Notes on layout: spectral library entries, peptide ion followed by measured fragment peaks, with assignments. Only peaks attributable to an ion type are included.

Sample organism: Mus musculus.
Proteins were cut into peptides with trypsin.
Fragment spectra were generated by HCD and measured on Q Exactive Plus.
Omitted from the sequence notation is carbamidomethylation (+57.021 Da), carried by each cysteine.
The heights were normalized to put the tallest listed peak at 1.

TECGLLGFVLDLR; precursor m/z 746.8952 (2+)
819.470 | 1.00 y7
288.202 | 0.75 y2
932.553 | 0.68 y8
331.143 | 0.41 int(CGL)
1102.661 | 0.29 y10
1262.691 | 0.25 y11
203.102 | 0.24 a2
218.059 | 0.20 int(CG)
133.043 | 0.19 imm(C(cam))
231.097 | 0.18 b2
762.452 | 0.16 y6
615.381 | 0.15 y5
175.118 | 0.15 y1
120.081 | 0.12 imm(F)
1045.642 | 0.10 y9
516.313 | 0.10 y4
448.150 | 0.09 b4
403.230 | 0.08 y3
543.220 | 0.08 b5-H2O
561.229 | 0.07 b5
533.235 | 0.07 a5
430.138 | 0.05 b4-H2O
391.126 | 0.04 b3
341.219 | 0.04 int(GLLG)
213.086 | 0.04 b2-H2O
201.122 | 0.04 int(LD-CO)
656.308 | 0.03 b6-H2O
290.079 | 0.03 int(EC)
229.118 | 0.02 int(LD)
271.173 | 0.02 y2-NH3
272.068 | 0.02 int(EC-H2O)
444.226 | 0.02 int(CGLL)
Certainty: 0.99